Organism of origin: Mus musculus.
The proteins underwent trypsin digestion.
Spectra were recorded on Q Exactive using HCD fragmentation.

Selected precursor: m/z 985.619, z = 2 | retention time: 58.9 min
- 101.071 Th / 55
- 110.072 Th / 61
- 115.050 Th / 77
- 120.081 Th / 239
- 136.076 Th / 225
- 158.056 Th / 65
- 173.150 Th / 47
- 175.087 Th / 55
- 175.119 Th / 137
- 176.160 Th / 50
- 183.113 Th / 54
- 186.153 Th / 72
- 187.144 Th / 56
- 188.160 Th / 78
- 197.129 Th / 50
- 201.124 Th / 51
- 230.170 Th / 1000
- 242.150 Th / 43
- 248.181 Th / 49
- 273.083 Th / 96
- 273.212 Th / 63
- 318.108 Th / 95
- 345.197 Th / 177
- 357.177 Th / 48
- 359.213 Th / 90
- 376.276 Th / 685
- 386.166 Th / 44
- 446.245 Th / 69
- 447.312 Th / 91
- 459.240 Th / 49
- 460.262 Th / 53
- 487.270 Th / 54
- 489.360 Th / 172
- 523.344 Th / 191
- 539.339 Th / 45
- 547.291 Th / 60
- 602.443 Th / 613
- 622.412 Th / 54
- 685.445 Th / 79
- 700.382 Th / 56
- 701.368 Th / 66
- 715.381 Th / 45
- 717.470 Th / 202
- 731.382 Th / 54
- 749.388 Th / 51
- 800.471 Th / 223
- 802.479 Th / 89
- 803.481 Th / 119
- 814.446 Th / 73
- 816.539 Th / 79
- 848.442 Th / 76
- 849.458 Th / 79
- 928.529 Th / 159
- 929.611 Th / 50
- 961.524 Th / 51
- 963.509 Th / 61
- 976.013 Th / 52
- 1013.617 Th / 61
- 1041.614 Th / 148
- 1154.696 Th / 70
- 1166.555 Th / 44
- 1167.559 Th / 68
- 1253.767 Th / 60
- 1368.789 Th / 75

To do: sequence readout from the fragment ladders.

The precursor at m/z 985.619 with charge 2+ has a neutral mass of 1969.223 Da.

y ions in order from the C-terminus, measured from water plus a proton (19.018):
y1 376.276: +357.258 = K(+229.16)
y2 489.360: +113.084 = L/I
y3 602.443: +113.083 = L/I
y4 717.470: +115.027 = D
y5 816.539: +99.069 = V
Subtract the last y ion from the whole peptide (MH+): 1153.69 = a gap (residues unknown)

b-ion ladder, read starting at the N-terminus, from a single proton (1.007):
b ion 685.445: +684.438 = a gap (residues unknown)
b ion 800.471: +115.026 = D
b ion 928.529: +128.058 = Q
b ion 1041.614: +113.085 = L/I
b ion 1154.696: +113.082 = L/I
b ion 1253.767: +99.071 = V
b ion 1368.789: +115.022 = D
What is left from the last b ion to MH+ less water: 583.43 = a gap (residues unknown)

Reading, N- to C-terminus: [684.438]DQLLVDLLK(tmt) (unresolved stretches are given as masses). L is written for L/I.

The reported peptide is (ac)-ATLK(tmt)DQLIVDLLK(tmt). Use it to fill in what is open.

Gap 684.438 -> (ac)-ATLK(tmt) (684.437)
Its calculated mass is 1969.223 Da, and the precursor gives 1969.223.

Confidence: 99%
Peaks accounted for: {"101.07": "immonium Q", "230.17": "cleaved tag", "357.18": "int(DQL)", "376.28": "y1", "489.36": "y2", "602.44": "y3", "685.45": "b4", "717.47": "y4", "800.47": "b5", "816.54": "y5", "928.53": "b6", "1013.62": "a7", "1041.61": "b7", "1154.70": "b8", "1253.77": "b9", "1368.79": "b10"}